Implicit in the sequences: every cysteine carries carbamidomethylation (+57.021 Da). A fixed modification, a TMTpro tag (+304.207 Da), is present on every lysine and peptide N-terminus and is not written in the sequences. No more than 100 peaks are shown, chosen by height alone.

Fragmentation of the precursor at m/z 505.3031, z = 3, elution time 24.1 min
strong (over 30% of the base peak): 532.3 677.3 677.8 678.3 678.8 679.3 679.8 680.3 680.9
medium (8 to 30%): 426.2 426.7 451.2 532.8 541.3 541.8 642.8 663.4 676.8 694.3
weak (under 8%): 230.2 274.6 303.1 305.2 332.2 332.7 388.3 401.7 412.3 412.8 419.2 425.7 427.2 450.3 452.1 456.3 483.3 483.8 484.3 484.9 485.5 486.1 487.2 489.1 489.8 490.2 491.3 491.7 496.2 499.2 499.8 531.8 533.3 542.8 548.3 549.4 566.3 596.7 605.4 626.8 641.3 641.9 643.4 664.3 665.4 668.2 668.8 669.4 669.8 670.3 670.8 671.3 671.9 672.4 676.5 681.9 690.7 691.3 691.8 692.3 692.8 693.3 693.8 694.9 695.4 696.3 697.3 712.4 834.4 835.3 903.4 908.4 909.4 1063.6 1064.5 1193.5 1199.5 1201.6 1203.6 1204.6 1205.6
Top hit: NIYRPDK [probable, 95%]
Molecular formula: C56[13C]14H114N14[15N]4O18; Matched intensity: 20%; Protein: ADP-ribosyl cyclase/cyclic ADP-ribose hydrolase 1 (CD38, P28907); Protein's organism: Homo sapiens; Precursor neutral mass: 1512.887 Da; Order not fixed by the main ion series: I2-R4
Ion assignments: 451.2 (y1), 566.3 (y2), 663.4 (y3), 332.2 (y3^2), 419.2 (b1), 426.2 (b4^2), 1063.6 (b6), 532.8 (b6^2), 677.3 (b3-H2O), 834.4 (b4-NH3), 452.1 (y1 isotope), 664.3 (y3 isotope), 835.3 (b4-NH3 isotope), 1064.5 (b6 isotope)

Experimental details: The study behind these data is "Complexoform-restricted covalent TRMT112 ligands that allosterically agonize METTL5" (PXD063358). In terms of species, the sample is from Homo sapiens. Sample details: strain: Ramos; material: cells; extract: streptavidin enrichment of probe-labelled proteins (protein-directed ABPP); method: TMT multiplex, MS3, Orbitrap; multiplexed conditions: DMSO or competitors FWG-1A, FWG-1B, FWG-2A, FWG-2B (50 µM, 3 h) followed by alkyne probes FWG-3A, FWG-3B, FWG-4A, FWG-4B (10 µM, 1 h); fraction: 09. The proteins were cleaved with trypsin. Fragmented using CID. Fragment tolerance: 0.5 m/z.